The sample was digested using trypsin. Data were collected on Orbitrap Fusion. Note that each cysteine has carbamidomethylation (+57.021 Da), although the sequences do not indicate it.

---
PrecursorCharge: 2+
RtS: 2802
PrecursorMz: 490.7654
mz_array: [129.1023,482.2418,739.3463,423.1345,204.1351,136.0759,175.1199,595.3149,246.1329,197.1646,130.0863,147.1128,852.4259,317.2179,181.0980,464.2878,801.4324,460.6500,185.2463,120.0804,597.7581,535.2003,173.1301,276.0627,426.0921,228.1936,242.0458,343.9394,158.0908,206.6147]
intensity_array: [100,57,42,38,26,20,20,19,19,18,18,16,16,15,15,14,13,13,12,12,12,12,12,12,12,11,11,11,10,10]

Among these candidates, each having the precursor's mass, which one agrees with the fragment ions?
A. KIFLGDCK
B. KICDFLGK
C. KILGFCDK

Option B, KICDFLGK. For the b and y ions, the match counts are 3 for A, 6 for B and 3 for C.

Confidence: 99%
Fragment assignments:
- 147.1128: y1 +K
- 204.1351: y2 +G
- 317.2179: y3 +L
- 464.2878: y4 +F
- 739.3463: y6 +CD
- 852.4259: y7 +I
- 129.1023: y1-H2O
- 130.0863: y1-NH3
- 423.1345: internal-CDF
- 120.0804: imm. F